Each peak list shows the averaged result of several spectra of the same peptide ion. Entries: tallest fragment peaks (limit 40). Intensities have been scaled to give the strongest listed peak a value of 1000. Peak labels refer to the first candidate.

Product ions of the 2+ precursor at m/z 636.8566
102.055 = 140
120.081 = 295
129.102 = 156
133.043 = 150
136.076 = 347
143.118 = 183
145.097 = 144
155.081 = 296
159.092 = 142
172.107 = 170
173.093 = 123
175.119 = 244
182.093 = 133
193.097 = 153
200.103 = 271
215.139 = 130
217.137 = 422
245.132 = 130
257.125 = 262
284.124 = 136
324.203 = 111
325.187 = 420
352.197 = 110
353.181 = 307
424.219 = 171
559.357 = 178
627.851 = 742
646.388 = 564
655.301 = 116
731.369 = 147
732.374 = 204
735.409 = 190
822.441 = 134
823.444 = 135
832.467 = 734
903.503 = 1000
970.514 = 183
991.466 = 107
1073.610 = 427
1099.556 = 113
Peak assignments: {"y1 +R": 175.119, "y5": 559.357, "y6 +S": 646.388, "y7 +W": 832.467, "y8 +A": 903.503, "y10 +GI": 1073.610, "b2 +QA": 200.103, "b3 +G": 257.125, "b2-H2O": 182.093, "b4-H2O": 352.197, "b4-NH3": 353.181, "b5-NH3": 424.219, "a2": 172.107, "parent-H2O++": 627.851, "int TL": 215.139, "imm W": 159.092}
Candidates, best first:
1. QAGIAWSGTLLR - 0.99
Theoretical neutral mass: 1271.6986 Da
Explained intensity: 55%
Residues the ladder does not order: Q1-A2, G8-L11

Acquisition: The origin of the sample is Escherichia coli. Fragmentation method: HCD.